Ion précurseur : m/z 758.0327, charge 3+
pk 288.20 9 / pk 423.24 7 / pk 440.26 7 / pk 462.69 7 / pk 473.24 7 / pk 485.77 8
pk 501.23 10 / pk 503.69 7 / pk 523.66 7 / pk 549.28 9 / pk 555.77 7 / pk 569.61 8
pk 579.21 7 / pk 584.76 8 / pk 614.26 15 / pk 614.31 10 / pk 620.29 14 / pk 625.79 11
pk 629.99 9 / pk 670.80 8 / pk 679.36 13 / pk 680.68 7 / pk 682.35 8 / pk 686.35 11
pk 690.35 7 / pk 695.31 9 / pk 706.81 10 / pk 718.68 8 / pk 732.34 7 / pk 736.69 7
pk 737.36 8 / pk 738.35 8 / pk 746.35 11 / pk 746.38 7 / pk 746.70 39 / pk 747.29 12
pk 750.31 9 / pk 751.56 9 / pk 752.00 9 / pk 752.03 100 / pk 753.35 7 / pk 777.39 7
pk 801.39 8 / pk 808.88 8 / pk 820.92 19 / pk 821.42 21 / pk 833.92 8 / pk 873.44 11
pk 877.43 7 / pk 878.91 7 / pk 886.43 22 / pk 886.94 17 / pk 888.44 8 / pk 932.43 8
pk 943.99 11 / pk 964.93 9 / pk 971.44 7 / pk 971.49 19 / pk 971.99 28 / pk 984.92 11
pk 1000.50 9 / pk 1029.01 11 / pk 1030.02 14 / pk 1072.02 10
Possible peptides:
1) ESNGLMSLAELTQVLVAMAEK plus a calcium ion in place of two protons (+37.947 Da), site not determined | outside chance
Precursor neutral mass: 2271.076 Da
Labelled peaks:
  473.24 a5+
  485.77 y9-H2O++
  501.23 b5+
  549.28 y5+
  614.26 b6-H2O+
  752.03 parent-H2O+++
  777.39 y14++
  820.92 y15++
  821.42 y15++ iso1
  877.43 y16-H2O++
  886.43 y16++
  971.49 y18++
  971.99 y18++ iso1
  1072.02 y20++

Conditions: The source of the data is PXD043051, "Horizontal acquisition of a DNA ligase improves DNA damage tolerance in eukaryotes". The sample was sourced from Adineta vaga. Conditions of this sample: material: whole animal soluble protein extract. The enzyme used for digestion was trypsin. Instrument used: timsTOF Pro.